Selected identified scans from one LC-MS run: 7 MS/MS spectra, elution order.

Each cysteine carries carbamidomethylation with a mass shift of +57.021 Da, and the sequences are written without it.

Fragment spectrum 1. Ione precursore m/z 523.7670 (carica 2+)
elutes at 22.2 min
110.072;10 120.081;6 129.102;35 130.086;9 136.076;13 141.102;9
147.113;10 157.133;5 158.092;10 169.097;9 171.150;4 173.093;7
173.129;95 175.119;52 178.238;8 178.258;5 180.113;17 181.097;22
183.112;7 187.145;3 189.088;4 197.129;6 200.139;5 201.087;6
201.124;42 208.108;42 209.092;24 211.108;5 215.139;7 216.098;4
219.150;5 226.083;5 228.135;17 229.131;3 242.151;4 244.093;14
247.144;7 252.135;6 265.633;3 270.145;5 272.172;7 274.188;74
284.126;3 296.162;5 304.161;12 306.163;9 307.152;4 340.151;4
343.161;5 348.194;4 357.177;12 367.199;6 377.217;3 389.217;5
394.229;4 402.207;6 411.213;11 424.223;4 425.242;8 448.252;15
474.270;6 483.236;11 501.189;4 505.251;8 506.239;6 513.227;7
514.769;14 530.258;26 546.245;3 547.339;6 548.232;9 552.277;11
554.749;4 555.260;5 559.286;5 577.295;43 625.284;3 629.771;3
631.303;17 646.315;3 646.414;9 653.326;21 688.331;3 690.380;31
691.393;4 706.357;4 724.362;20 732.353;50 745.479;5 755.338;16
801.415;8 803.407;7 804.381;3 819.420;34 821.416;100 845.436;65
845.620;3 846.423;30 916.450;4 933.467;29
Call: QPPATYDVR
P(correct): 0.99
Other candidates: none close
Formula: C46H71N13O15
Bond coverage: 7 of 8
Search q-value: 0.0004
Observed mass: 1045.519 Da
Order not shown by the fragments: Q1-P2
Peaks accounted for: 136.076 [imm(Y)], 158.092 [y1-NH3], 175.119 [y1], 208.108 [b2-H2O], 209.092 [b2-NH3], 252.135 [internal-PAT-H2O], 270.145 [internal-PAT], 274.188 [y2], 367.199 [internal-PPAT], 389.217 [y3], 402.207 [y7-H2O²⁺], 411.213 [y7²⁺], 530.258 [internal-PPATY], 548.232 [internal-PATYD], 552.277 [y4], 653.326 [y5], 706.357 [y6-H2O], 724.362 [y6], 755.338 [b7-H2O], 803.407 [y7-H2O], 821.416 [y7]
Likely also present: INEIEATTR [z=2] - 228.135 [b2], 357.177 [b3], 377.217 [y3], 448.252 [y4], 577.295 [y5], 690.380 [y6], 819.420 [y7], 933.467 [y8]

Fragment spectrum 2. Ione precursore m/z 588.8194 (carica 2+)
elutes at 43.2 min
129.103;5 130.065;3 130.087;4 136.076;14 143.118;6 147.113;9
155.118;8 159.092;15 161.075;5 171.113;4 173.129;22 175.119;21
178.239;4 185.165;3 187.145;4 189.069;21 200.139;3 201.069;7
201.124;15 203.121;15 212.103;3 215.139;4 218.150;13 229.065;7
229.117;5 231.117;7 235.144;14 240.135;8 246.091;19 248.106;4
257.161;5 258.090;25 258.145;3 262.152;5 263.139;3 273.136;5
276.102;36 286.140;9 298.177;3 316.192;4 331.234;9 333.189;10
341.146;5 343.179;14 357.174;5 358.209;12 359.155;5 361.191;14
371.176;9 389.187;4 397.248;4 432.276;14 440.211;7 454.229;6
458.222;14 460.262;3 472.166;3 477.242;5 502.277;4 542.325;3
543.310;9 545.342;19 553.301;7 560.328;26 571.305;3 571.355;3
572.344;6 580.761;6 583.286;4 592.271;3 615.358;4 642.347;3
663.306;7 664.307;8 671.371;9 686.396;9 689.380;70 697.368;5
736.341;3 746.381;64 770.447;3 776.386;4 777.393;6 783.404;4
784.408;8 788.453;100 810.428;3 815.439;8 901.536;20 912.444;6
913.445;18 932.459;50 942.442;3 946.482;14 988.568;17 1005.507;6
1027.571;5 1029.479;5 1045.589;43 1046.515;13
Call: MGSIVEQTIAK
P(correct): 0.99
Other candidates: none close
Formula: C50H89N13O17S
Bond coverage: 8 of 10
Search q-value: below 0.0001
Observed mass: 1175.624 Da
Order not shown by the fragments: E6-T8
Peaks accounted for: 129.103 [y1-H2O], 130.087 [y1-NH3], 147.113 [y1], 161.075 [a2], 189.069 [b2], 200.139 [y2-H2O], 201.124 [y2-NH3], 218.150 [y2], 240.135 [internal-GSI-H2O], 248.106 [a3], 258.090 [b3-H2O], 258.145 [internal-GSI], 276.102 [b3], 331.234 [y3], 341.146 [internal-EQT-H2O], 359.155 [internal-EQT], 361.191 [a4], 371.176 [b4-H2O], 389.187 [b4], 458.222 [internal-VEQT], 542.325 [y5-H2O], 543.310 [y5-NH3], 671.371 [y6-H2O], 689.380 [y6], 770.447 [y7-H2O], 788.453 [y7], 901.536 [y8], 988.568 [y9], 1027.571 [y10-H2O], 1045.589 [y10]
Likely also present: AVDLLADGASSR [z=2] - 171.113 [b2], 175.119 [y1], 262.152 [y2], 286.140 [b3], 477.242 [y5], 592.271 [y6], 663.306 [y7], 776.386 [y8]

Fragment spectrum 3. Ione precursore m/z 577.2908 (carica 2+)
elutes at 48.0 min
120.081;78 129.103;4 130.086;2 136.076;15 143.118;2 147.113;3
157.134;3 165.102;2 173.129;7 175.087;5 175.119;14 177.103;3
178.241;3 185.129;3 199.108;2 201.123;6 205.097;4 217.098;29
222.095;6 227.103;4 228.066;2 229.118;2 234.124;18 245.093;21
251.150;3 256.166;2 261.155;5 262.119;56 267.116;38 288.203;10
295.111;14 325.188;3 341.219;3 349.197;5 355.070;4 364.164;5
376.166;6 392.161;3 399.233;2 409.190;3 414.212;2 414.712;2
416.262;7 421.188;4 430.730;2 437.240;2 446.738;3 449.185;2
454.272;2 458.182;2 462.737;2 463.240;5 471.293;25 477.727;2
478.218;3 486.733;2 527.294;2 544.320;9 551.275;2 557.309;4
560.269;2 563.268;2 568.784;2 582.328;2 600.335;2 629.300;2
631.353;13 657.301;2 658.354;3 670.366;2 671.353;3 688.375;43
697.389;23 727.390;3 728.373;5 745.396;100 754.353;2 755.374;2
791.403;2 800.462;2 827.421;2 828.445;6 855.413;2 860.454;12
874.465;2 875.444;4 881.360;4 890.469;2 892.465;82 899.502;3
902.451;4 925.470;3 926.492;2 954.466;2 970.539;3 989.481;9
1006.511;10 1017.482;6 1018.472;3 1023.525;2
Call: FNFGGSQQLR
P(correct): 0.99
Other candidates: none close
Formula: C51H76N16O15
Bond coverage: 9 of 9
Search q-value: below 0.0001
Observed mass: 1152.567 Da
Order not shown by the fragments: none
Peaks accounted for: 120.081 [imm(F)], 175.119 [y1], 177.103 [internal-FG-CO], 205.097 [internal-FG], 234.124 [a2], 245.093 [b2-NH3], 262.119 [b2], 288.203 [y2], 392.161 [b3-NH3], 399.233 [y3-NH3], 409.190 [b3], 416.262 [y3], 446.738 [y8²⁺], 449.185 [b4-NH3], 527.294 [y4-NH3], 544.320 [y4], 568.784 [precursor-NH3²⁺], 631.353 [y5], 670.366 [y6-H2O], 671.353 [y6-NH3], 688.375 [y6], 727.390 [y7-H2O], 728.373 [y7-NH3], 745.396 [y7], 875.444 [y8-NH3], 892.465 [y8], 989.481 [y9-NH3], 1006.511 [y9]
Likely also present: LAAAGLTPGDIR [z=2] - 185.129 [b2], 256.166 [b3], 557.309 [y5], 658.354 [y6], 899.502 [y9], 970.539 [y10]

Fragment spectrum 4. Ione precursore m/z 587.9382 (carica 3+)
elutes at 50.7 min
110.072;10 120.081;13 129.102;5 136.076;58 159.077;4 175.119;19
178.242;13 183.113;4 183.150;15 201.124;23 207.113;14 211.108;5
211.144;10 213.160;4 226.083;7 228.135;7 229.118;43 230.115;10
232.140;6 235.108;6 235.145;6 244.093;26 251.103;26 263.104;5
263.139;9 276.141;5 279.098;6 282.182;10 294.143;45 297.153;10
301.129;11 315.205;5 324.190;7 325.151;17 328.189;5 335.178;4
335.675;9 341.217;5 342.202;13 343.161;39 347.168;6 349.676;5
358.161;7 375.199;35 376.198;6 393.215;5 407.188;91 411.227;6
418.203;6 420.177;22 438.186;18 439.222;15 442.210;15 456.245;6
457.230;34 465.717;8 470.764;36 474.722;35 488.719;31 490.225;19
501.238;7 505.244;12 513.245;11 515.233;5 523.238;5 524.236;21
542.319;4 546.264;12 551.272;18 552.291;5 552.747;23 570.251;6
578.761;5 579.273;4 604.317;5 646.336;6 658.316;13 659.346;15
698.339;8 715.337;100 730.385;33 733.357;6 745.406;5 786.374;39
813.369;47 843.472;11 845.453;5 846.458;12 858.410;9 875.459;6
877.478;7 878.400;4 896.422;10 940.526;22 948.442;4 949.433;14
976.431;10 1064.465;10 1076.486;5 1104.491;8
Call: HYHLFDYAGAPDAER
P(correct): 0.99
Other candidates: none close
Formula: C80H108N22O24
Bond coverage: 12 of 14
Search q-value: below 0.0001
Observed mass: 1760.793 Da
Order not shown by the fragments: H1-Y2, A13-E14
Peaks accounted for: 110.072 [imm(H)], 120.081 [imm(F)], 136.076 [imm(Y)], 175.119 [y1], 251.103 [internal-DY-CO], 263.104 [internal-FD], 276.141 [b4²⁺], 279.098 [internal-DY], 294.143 [y5²⁺], 301.129 [b2], 349.676 [b5²⁺], 375.199 [y3], 407.188 [b6²⁺], 420.177 [b3-H2O], 438.186 [b3], 442.210 [y12³⁺], 488.719 [b7²⁺], 490.225 [y4], 513.245 [internal-HLFD], 515.233 [b8-H2O²⁺], 524.236 [b8²⁺], 551.272 [b4], 552.747 [b9²⁺], 570.251 [y5-NH3], 658.316 [y6], 698.339 [b5], 715.337 [y7], 786.374 [y8], 813.369 [b6], 948.442 [a7], 949.433 [y9], 976.431 [b7], 1064.465 [y10], 1104.491 [b9]
Likely also present: AYPLAIQADGR [z=2] - 232.140 [y2], 235.108 [b2], 347.168 [y3], 418.203 [y4], 546.264 [y5], 659.346 [y6], 730.385 [y7], 843.472 [y8], 940.526 [y9]

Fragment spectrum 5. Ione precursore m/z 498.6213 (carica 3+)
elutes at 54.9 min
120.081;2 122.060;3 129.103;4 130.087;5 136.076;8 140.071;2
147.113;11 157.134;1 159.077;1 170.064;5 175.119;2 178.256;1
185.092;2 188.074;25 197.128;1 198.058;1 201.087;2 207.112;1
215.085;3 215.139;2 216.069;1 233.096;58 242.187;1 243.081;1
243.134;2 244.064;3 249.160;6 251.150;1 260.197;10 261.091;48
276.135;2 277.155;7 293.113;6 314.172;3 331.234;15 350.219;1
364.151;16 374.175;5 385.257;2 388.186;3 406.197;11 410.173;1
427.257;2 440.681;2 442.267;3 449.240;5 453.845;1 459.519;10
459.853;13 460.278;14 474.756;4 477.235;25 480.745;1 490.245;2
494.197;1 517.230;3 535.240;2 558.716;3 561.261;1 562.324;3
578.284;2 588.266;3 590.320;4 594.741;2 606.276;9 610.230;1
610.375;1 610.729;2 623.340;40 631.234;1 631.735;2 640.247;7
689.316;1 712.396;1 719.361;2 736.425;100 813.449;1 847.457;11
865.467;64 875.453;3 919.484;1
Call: IHVFIATSDIHLK
P(correct): 0.90
Other candidates: none close
Formula: C70H112N18O18
Bond coverage: 7 of 12
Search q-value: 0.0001
Observed mass: 1492.842 Da
Order not shown by the fragments: I1-H2, F4-I5, S8-H11
Peaks accounted for: 120.081 [imm(F)], 129.103 [y1-H2O], 130.087 [y1-NH3], 147.113 [y1], 242.187 [y2-H2O], 251.150 [b2], 260.197 [y2], 350.219 [b3], 610.375 [b5], 712.396 [y6], 813.449 [y7]
Likely also present: MELYEAIK [z=2] - 261.091 [b2], 331.234 [y3], 374.175 [b3], 460.278 [y4], 623.340 [y5], 736.425 [y6], 865.467 [y7]

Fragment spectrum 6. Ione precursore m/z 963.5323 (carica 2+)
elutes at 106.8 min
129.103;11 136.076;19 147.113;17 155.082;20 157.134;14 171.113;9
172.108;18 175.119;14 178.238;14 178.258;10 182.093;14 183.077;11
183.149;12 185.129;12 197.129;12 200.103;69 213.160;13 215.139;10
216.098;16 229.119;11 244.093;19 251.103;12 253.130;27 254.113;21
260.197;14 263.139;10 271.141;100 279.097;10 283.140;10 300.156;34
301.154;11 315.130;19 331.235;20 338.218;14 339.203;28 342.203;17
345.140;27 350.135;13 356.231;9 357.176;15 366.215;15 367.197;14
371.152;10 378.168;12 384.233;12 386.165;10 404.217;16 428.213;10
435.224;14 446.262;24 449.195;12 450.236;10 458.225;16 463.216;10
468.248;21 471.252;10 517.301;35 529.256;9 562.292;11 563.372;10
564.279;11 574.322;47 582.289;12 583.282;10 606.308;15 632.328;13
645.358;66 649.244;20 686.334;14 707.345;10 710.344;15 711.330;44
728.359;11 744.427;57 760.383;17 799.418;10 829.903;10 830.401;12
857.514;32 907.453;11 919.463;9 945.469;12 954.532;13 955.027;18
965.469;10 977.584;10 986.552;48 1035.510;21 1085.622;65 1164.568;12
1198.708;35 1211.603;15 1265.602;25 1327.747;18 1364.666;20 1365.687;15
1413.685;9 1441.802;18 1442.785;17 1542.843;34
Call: QAAITNEIVEIVAGADALK
P(correct): 0.99
Other candidates: none close
Formula: C84H144N22O29
Bond coverage: 17 of 18
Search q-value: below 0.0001
Observed mass: 1925.050 Da
Order not shown by the fragments: Q1-A2
Peaks accounted for: 129.103 [y1-H2O], 147.113 [y1], 157.134 [internal-AI-CO], 171.113 [internal-VA], 172.108 [a2], 182.093 [b2-H2O], 183.077 [b2-NH3], 185.129 [internal-AI], 197.129 [internal-IT-H2O], 200.103 [b2], 213.160 [internal-IV], 215.139 [internal-IT], 216.098 [internal-TN], 229.119 [internal-VE], 244.093 [internal-NE], 253.130 [b3-H2O], 254.113 [b3-NH3], 260.197 [y2], 271.141 [b3], 300.156 [internal-DAL], 315.130 [internal-AGAD], 331.235 [y3], 342.203 [internal-EIV], 345.140 [internal-TNE], 357.176 [internal-NEI], 366.215 [b4-H2O], 367.197 [b4-NH3], 446.262 [y4], 458.225 [internal-ITNE], 468.248 [b5-NH3], 517.301 [y5], 574.322 [y6], 582.289 [b6-NH3], 645.358 [y7], 710.344 [b7-H2O], 711.330 [b7-NH3], 728.359 [b7], 744.427 [y8], 857.514 [y9], 954.532 [precursor-H2O²⁺], 955.027 [precursor-NH3²⁺], 986.552 [y10], 1085.622 [y11], 1198.708 [y12], 1327.747 [y13], 1441.802 [y14], 1542.843 [y15]

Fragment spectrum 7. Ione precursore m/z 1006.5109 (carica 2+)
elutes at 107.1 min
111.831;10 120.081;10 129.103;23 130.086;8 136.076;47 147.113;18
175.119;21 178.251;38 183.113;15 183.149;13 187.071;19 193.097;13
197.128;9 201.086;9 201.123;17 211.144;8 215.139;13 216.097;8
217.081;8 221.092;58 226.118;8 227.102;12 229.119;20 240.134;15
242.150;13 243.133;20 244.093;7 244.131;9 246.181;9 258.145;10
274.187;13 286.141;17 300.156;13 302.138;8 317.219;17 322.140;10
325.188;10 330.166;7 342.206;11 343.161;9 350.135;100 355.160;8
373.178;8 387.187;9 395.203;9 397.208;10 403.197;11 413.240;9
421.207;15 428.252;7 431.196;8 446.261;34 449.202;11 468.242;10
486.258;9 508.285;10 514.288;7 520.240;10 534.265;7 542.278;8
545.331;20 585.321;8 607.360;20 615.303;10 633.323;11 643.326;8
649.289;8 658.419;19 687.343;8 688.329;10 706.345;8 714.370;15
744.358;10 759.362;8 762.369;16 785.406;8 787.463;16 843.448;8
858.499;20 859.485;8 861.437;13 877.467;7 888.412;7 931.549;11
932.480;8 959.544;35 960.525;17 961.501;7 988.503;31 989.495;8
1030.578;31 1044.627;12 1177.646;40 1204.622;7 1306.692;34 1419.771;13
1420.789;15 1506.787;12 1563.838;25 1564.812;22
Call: YGEVGSLEFATAELVEAVK
P(correct): 0.90
Other candidates: none close
Formula: C91H142N20O31
Bond coverage: 16 of 18
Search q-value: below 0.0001
Observed mass: 2011.007 Da
Order not shown by the fragments: Y1-G2, G5-S6
Peaks accounted for: 120.081 [imm(F)], 129.103 [y1-H2O], 130.086 [y1-NH3], 136.076 [imm(Y)], 147.113 [y1], 183.113 [internal-SL-H2O], 187.071 [internal-GE], 193.097 [a2], 201.086 [internal-AE], 201.123 [internal-SL], 215.139 [internal-LE-CO], 221.092 [b2], 226.118 [internal-VGS-H2O], 229.119 [internal-EV], 240.134 [internal-GSL-H2O], 243.133 [internal-LE], 244.131 [internal-VGS], 246.181 [y2], 258.145 [internal-GSL], 286.141 [internal-GEV], 300.156 [internal-VEA], 302.138 [internal-TAE], 317.219 [y3], 322.140 [a3], 330.166 [internal-SLE], 343.161 [internal-GEVG], 350.135 [b3], 387.187 [internal-GSLE], 413.240 [internal-AELV], 421.207 [a4], 428.252 [y4-H2O], 431.196 [b4-H2O], 446.261 [y4], 449.202 [b4], 545.331 [y5], 658.419 [y6], 688.329 [b7-H2O], 706.345 [b7], 787.463 [y7], 858.499 [y8], 959.544 [y9], 1030.578 [y10], 1177.646 [y11], 1306.692 [y12], 1419.771 [y13], 1563.838 [y15]

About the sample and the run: The specimen is from Moorella thermoacetica ATCC 39073. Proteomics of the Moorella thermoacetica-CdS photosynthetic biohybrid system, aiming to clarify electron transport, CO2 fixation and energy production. Proteins extracted with 1% SDS and 8 M urea, sonicated, trypsin digested, C18 spin column cleanup; EASY-nano-LC 1200 coupled to Orbitrap Fusion Lumos, DDA, label-free. Recorded for this sample: strain: ATCC 39073. Protein digestion was performed with trypsin. Fragmentation by HCD; spectra measured on Orbitrap Fusion Lumos.